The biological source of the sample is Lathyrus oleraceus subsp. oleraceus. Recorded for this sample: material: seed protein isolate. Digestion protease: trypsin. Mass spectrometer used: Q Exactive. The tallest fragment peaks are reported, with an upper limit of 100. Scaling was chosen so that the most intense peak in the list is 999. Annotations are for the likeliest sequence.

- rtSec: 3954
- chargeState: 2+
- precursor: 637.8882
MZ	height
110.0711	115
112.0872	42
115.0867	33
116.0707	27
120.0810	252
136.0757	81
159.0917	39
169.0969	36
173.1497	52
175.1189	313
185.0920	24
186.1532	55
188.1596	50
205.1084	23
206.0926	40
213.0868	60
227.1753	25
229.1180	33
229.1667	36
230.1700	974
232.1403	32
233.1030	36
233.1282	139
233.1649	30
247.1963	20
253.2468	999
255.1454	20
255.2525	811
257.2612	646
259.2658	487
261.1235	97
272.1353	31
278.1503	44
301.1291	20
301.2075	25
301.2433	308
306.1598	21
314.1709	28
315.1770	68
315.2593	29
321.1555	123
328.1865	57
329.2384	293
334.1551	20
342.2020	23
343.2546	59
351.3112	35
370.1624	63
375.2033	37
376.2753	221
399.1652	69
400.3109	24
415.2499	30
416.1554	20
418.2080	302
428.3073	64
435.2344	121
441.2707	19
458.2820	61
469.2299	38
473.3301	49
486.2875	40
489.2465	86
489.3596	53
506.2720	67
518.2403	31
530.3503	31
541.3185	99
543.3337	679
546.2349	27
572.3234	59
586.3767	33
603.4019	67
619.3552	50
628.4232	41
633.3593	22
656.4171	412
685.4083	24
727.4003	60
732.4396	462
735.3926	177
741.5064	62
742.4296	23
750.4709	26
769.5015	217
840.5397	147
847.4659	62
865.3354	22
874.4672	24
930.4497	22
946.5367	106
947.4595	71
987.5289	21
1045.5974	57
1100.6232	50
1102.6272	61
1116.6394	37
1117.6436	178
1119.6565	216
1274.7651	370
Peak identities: y1+ 175.1189, y3+ 435.2344, y4+ 506.2720, y5+ 619.3552, y6+ 732.4396, y7+ 847.4659, y8+ 946.5367, b1+ 329.2384, b2+ 428.3073, b3+ 543.3337, b4+ 656.4171, b5+ 769.5015, b6+ 840.5397, y2-NH3+ 321.1555, y3-NH3+ 418.2080, y4-NH3+ 489.2465, a1+ 301.2433, a2+ 400.3109, a4+ 628.4232, a5+ 741.5064, precursor+ 1274.7651, int. VDL 328.1865, int. DLL 342.2020, int. VDLL 441.2707, imm. R-NH3 112.0872, imm. Y 136.0757, intact tag 230.1700
Interpretation: [TMT6plex]-VVDLLAPYR
Posterior probability: 99%
Monoisotopic mass: 1273.7597 Da
Mass error: +1.7 ppm
Share of listed intensity explained: 45%
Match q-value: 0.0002
Measured neutral mass: 1273.762 Da
Likely interfering peptide: [TMT6plex]-VPDWFLNR (2+, m/z 638.36): b3+ 541.3185, b4+ 727.4003, y5+ 735.3926, b5+ 874.4672